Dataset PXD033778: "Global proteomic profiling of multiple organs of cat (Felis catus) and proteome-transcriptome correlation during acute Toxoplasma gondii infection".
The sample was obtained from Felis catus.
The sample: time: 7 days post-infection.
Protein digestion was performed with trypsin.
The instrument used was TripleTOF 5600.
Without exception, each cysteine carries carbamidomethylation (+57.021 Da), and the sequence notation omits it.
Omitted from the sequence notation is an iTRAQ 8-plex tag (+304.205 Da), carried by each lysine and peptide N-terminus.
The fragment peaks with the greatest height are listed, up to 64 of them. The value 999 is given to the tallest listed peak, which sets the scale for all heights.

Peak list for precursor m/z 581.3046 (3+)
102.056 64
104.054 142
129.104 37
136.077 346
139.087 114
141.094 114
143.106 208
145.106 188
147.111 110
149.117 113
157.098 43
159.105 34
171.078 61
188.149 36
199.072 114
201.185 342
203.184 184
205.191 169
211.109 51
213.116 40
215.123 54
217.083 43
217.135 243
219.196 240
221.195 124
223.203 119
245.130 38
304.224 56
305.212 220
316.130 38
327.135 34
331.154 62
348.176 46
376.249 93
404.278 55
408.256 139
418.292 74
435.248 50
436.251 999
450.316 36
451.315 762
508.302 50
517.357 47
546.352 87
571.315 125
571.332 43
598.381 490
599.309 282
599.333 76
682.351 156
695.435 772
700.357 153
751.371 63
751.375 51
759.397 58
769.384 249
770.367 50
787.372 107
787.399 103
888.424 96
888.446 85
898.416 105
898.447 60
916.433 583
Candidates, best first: {"MYTSEMPFK": 0.99}
Modified residues: only the fixed ones | Molecular formula: C65[13C]14H124N16[15N]2O21S2 | Bond coverage: 8 of 8 | Taxon: Felis catus | Neutral mass: 1740.892 Da | Order not shown by the fragments: none
Assigned peaks:
mz,ion
436.251,b1
695.435,y3
451.315,y1
916.433,b5
598.381,y2
136.077,imm. Y
599.309,b2
769.384,b4-H2O
305.212,intact tag
682.351,b3-H2O
700.357,b3
104.054,imm. M
408.256,a1
571.315,a2
898.416,b5-H2O
787.399,b4
759.397,a4